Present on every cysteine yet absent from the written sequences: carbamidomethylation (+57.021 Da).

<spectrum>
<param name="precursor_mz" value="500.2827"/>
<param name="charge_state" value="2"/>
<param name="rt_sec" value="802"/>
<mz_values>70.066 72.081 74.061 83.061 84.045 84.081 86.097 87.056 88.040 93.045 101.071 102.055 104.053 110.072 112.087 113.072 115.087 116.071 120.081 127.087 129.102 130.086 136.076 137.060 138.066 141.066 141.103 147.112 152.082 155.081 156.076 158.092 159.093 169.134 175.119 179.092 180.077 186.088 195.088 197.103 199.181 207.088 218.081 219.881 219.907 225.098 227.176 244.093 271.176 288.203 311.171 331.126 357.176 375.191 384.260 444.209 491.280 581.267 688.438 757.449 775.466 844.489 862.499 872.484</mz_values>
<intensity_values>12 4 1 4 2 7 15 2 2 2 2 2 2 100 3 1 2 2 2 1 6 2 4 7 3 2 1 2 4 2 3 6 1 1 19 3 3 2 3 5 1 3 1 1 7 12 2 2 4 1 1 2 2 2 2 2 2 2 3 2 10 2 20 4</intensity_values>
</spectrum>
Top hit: HSSSSIILR (confidence 99%)
Formula: C42H74N14O14
Error: -0.0 ppm
Backbone bonds with an ion: 5 of 8
Neutral mass: 998.551 Da
Ions assigned: imm L/I (86.097), imm H (110.072), imm R-NH3 (112.087), y1-NH3 (158.092), y1 (175.119), a2 (197.103), internal II-CO (199.181), b2-H2O (207.088), b2 (225.098), internal II (227.176), y2-NH3 (271.176), y2 (288.203), internal SSSI (375.191), y3-NH3 (384.260), p-H2O^2 (491.280), b6-H2O (581.267), y6 (688.438), y7 (775.466), y8-H2O (844.489), y8 (862.499)

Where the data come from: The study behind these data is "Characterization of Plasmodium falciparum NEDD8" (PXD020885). This sample is of Saccharomyces cerevisiae origin. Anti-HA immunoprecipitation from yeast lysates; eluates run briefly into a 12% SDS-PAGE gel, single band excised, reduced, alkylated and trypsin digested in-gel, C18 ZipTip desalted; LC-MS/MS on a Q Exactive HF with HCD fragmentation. The sample: strain: BY4741; material: anti-HA immunoprecipitate of cell lysate; genotype: rub1 deletion expressing HA-tagged P. falciparum NEDD8; treatment: anti-HA immunoprecipitation; medium: YPD; extract: in-gel tryptic digest. The proteins were cleaved with trypsin. MS instrument: Q Exactive HF | fragmentation: HCD.